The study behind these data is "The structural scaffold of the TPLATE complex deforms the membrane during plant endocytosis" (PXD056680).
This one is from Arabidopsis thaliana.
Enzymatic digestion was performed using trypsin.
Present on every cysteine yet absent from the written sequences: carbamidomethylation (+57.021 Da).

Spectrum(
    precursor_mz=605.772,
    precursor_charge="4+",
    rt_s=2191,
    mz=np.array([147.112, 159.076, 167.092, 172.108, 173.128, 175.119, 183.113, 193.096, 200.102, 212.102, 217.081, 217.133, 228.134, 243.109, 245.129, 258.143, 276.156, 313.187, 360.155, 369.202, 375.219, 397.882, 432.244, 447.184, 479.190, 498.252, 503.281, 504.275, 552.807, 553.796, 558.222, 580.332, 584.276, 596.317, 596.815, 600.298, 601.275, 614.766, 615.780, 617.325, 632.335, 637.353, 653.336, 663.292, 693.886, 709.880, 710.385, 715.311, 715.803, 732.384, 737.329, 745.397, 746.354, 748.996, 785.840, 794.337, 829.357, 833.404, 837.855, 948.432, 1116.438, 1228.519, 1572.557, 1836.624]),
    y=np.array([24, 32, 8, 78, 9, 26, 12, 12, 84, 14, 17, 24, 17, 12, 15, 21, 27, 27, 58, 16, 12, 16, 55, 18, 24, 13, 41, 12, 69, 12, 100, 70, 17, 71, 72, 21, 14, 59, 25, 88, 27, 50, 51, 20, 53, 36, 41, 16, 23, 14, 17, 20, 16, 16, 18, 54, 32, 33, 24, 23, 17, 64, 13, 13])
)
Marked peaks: 147.112 [y(1)]; 159.076 [b(2)]; 228.134 [int AGV]; 243.109 [int NAG]; 258.143 [y(2)-18]; 276.156 [y(2)]; 360.155 [int PFD]; 375.219 [y(3)]; 432.244 [y(4)]; 447.184 [int PFDS]; 503.281 [y(5)]; 558.222 [b(10)^2+]; 600.298 [y(6)-17]; 601.275 [parent-18^4+]; 614.766 [b(11)^2+]; 617.325 [y(6)]; 663.292 [b(12)^2+]; 794.337 [b(14)^2+]; 833.404 [y(8)]; 837.855 [b(15)^2+]; 948.432 [y(9)]; 1228.519 [b(11)]
ID: SASYEHTSHDLPFDSENAGVEK
Posterior probability: 99%
Monoisotopic mass: 2419.0564 Da; Matched intensity: 40%; Bond coverage: 13 of 21; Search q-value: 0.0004; Measured neutral mass: 2419.059 Da; Residues whose order the peaks leave open: S1-A2, S3-D10